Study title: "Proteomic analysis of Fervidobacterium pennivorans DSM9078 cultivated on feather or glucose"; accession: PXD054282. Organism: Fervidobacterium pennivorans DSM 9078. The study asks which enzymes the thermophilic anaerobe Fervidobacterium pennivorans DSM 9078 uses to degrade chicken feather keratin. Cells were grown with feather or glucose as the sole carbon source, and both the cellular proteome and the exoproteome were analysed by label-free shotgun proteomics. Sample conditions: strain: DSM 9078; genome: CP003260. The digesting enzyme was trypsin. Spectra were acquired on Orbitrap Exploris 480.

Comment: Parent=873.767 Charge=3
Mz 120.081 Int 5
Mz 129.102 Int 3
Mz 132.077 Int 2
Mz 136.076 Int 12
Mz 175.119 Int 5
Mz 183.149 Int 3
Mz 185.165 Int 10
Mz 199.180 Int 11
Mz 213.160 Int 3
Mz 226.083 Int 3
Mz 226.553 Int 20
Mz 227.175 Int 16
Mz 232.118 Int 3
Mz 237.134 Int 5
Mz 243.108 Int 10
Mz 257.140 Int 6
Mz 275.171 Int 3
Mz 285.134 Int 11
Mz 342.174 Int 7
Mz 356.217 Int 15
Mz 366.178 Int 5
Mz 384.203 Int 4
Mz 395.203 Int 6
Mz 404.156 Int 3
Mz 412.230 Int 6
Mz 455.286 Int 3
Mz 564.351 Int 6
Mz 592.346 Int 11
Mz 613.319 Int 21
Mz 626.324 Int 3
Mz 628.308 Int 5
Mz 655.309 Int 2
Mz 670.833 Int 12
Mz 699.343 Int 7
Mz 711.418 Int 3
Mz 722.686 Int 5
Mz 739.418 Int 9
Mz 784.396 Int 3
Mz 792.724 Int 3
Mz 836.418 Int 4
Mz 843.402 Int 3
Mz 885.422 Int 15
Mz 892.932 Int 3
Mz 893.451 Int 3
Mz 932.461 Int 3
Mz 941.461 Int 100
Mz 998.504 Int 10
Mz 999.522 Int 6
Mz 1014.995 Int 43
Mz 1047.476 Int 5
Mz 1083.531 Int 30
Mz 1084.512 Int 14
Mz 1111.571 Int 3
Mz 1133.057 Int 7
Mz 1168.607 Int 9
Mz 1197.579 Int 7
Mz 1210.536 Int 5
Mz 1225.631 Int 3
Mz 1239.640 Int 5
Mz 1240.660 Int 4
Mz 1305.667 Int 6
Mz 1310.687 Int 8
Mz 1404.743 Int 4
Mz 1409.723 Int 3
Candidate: LVGGNGYVGDDYVAAGIIWATDHGAK
Match probability: 99%
Monoisotopic mass: 2618.2765 Da | Share of listed intensity explained: 20% | Backbone bonds with an ion: 12 of 25 | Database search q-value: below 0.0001 | Neutral mass: 2618.279 Da
Marked peaks: y1-H2O (129.10), immonium Y (136.08), a2 (185.17), b2 (213.16), y3 (275.17), y4-NH3 (395.20), y4 (412.23), y6 (628.31), y7 (699.34), y8 (885.42), y17-H2O++ (892.93), y9 (998.50), b11 (1047.48), y11 (1168.61), b12 (1210.54), y12 (1239.64), y13 (1310.69)